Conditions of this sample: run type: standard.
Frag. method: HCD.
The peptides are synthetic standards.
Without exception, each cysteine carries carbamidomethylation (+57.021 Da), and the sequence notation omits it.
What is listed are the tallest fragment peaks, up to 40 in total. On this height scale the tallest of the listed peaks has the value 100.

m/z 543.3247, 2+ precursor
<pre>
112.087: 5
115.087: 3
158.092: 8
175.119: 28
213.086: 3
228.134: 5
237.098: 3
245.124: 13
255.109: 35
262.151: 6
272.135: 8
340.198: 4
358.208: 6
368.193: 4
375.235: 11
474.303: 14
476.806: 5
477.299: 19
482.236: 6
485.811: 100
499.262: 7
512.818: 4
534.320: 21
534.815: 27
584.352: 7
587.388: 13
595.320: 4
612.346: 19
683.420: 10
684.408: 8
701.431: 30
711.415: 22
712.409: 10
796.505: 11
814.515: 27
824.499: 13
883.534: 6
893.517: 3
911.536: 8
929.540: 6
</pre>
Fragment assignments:
112.087: immonium R-NH3
158.092: y_1-NH3
175.119: y_1
228.134: IN internal
245.124: y_2-NH3
255.109: b_2-NH3
262.151: y_2
272.135: b_2
358.208: y_3-NH3
368.193: b_3-NH3
375.235: y_3
474.303: y_4
476.806: y_8-H2O++
477.299: y_8-NH3++
482.236: b_4-NH3
485.811: y_8++
499.262: b_4
534.320: precursor-H2O++
534.815: precursor-NH3++
584.352: a_5
587.388: y_5
595.320: b_5-NH3
612.346: b_5
683.420: y_6-H2O
684.408: y_6-NH3
701.431: y_6
711.415: b_6
796.505: y_7-H2O
814.515: y_7
824.499: b_7
883.534: a_8
893.517: b_8-H2O
911.536: b_8
Best candidate: DRINLVLSR, very strong, 99%
Modified residues: none
Calculated mass: 1084.6353 Da
Share of listed intensity explained: 94%
Backbone bonds with an ion: 8 of 8
Order not shown by the fragments: none